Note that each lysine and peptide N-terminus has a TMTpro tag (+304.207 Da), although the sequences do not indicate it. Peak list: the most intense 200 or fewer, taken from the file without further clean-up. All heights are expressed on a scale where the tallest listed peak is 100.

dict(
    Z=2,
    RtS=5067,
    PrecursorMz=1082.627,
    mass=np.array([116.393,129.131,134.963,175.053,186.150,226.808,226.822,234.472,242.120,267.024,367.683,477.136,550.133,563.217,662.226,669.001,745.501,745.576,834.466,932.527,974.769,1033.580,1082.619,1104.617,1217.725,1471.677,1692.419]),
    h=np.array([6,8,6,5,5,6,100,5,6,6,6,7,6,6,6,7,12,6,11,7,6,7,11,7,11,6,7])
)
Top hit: QALSDITAILPDGNK
Estimated confidence: fairly confident, 90%
Other candidates: none
Mods: only the fixed ones
Chemical formula: C83[13C]14H164N20[15N]4O30
Intensity explained: 22%
Measured neutral mass: 2163.239 Da
Interpreted peaks:
129.131	reporter ion
834.466	y5+
932.527	b6+
1033.580	b7+
1082.619	precursor++
1104.617	b8+
1217.725	b9+

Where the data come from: Enzyme used for proteolysis: trypsin. The instrument was Orbitrap Fusion Lumos.